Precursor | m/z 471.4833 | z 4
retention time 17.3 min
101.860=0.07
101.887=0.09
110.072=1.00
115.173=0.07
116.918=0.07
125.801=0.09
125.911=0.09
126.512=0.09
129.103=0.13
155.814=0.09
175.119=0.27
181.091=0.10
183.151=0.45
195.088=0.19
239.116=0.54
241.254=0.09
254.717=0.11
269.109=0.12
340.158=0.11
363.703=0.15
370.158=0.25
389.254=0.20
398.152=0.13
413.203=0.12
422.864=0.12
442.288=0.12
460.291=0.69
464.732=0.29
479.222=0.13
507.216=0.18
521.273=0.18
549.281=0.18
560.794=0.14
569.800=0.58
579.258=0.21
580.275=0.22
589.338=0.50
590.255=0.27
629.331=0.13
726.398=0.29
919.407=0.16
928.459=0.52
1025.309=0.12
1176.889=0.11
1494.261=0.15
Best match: THMTHHPISDHEATLR
Match probability: 0.99
Also possible: none found
Chemical formula: C79H123N27O25S; Calculated monoisotopic mass: 1881.8904 Da; Error: +7.3 ppm; Share of listed intensity explained: 67%; Bond coverage: 10 of 15; Stretches of unproven order: T1-H2, T4-H6, S9-D10, T14-L15
Assigned peaks:
110.072: imm H
175.119: y1
239.116: b2
269.109: internal HM
363.703: y6^2+
370.158: b3
389.254: y3
442.288: y4-H2O
460.291: y4
464.732: y8^2+
507.216: internal HMTH
521.273: y9^2+
560.794: y10-H2O^2+
569.800: y10^2+
579.258: b10^2+
589.338: y5
590.255: b5-H2O
629.331: y11-H2O^2+
726.398: y6
928.459: y8

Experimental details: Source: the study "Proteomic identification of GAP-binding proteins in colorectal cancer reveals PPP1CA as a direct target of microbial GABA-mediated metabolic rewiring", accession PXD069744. Source species: Homo sapiens. Conditions of this sample: strain: RKO; material: cell lysate; health: colorectal cancer; treatment: glyceraldehyde 3-phosphate. Digestion was done with trypsin. MS2 spectra: HCD, acquired on Orbitrap Fusion Lumos.